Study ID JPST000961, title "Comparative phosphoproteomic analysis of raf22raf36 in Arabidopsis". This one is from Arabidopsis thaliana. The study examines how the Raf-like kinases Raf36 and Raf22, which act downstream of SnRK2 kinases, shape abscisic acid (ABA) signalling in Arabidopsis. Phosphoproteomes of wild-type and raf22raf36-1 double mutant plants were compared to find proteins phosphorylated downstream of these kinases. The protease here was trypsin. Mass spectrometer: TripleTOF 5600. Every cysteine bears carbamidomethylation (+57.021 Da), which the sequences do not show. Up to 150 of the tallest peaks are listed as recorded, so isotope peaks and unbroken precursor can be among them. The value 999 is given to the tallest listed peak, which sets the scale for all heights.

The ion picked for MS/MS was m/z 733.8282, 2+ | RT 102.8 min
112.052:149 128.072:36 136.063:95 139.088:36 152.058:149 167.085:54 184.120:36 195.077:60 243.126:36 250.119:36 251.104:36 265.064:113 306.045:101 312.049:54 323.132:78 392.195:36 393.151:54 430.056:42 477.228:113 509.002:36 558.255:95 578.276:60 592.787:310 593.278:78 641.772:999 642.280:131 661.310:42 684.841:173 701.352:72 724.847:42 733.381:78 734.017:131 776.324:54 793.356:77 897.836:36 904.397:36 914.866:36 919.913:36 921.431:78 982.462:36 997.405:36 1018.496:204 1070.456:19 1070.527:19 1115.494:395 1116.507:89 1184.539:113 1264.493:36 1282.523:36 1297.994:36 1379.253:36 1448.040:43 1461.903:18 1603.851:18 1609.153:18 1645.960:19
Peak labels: [(477.228, "y5"), (578.276, "y6 +T"), (793.356, "y8 +NT"), (921.431, "y9 +Q"), (1018.496, "y10 +P"), (1282.523, "y12 +PS[+79.9663]"), (641.772, "y12++"), (661.310, "y7-H2O"), (776.324, "y8-NH3"), (904.397, "y9-NH3"), (1184.539, "y12-H3PO4"), (1264.493, "y12-H2O"), (592.787, "y12-H3PO4++"), (684.841, "p-H3PO4++")]
Putative peptide: ALPS[+79.9663]PQNTTSEGGK
Reliability: 85%
Elemental formula: C57H96N17O26P | Cleavages seen: 6 of 13 | Specificity: one end was not made by the enzyme